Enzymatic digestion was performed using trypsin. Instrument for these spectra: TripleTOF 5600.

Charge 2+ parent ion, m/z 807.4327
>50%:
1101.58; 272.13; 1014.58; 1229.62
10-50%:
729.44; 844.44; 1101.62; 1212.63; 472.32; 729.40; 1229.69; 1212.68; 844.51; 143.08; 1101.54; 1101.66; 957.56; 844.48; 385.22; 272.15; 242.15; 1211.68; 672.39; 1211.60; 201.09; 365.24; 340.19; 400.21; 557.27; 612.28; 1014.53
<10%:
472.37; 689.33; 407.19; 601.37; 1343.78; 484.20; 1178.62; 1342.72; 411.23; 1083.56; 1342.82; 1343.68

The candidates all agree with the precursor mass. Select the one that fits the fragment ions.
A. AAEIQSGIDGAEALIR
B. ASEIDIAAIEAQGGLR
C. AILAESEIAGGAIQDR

A: AAEIQSGIDGAEALIR. Matched b and y ions by option: 12 for A, 1 for B and 1 for C.

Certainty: near certain, 99%
Fragment matches:
b2: 143.08
AE internal: 201.09
IQ internal: 242.15
b3: 272.13
y4: 472.32
y5: 601.37
y6: 672.39
y7: 729.44
y8: 844.44
y9: 957.56
y10: 1014.58
y11-H2O: 1083.56
y11: 1101.58
y12-H2O: 1211.60
y12-NH3: 1212.63
y12: 1229.62
y13: 1342.72